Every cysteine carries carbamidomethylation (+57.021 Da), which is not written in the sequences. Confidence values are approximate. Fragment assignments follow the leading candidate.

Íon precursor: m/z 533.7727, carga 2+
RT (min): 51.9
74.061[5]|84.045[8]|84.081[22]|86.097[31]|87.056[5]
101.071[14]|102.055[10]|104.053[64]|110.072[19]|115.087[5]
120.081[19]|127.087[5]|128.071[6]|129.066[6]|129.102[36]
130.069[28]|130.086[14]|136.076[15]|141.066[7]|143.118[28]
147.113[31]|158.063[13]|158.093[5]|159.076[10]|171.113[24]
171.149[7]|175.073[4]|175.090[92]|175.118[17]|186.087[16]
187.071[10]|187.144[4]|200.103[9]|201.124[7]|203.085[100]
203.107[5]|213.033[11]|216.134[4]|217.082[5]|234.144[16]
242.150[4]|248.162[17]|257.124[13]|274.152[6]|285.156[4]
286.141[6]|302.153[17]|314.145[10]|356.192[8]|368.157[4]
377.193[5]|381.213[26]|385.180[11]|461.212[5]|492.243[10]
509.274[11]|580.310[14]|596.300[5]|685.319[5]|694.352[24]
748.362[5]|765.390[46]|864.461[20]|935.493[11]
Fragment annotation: 84.045 immonium Q-NH3, 84.081 immonium K-NH3, 87.056 immonium N, 101.071 immonium Q, 104.053 immonium M, 120.081 immonium F, 129.102 y1-H2O, 130.086 y1-NH3, 143.118 internal-AV-CO, 147.113 y1, 158.093 internal-AN-CO, 171.113 internal-AV, 175.090 a2, 186.087 internal-AN, 200.103 internal-AQ, 203.085 b2, 216.134 y2-H2O, 234.144 y2, 242.150 internal-AVA, 257.124 internal-ANA, 285.156 internal-VAN, 302.153 b3, 314.145 internal-NAQ, 356.192 internal-AVAN, 381.213 y3, 461.212 internal-NAQF, 492.243 y4-NH3, 509.274 y4, 580.310 y5, 694.352 y6, 748.362 y7-NH3, 765.390 y7, 864.461 y8, 935.493 y9
Top hit: MAVANAQFSK, high
Chemical formula: C46H75N13O14S | Precursor mass error: +2.9 ppm | Share of listed intensity explained: 72% | Source protein: Stress-associated endoplasmic reticulum protein (serp-1.2, Q8MXH3) | Protein positions: 7-16 | Precursor neutral mass: 1065.531 Da

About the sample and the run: The study's record names Caenorhabditis elegans and Homo sapiens. Digestion: trypsin. Tandem mass spectra were obtained on Q Exactive HF by means of HCD fragmentation.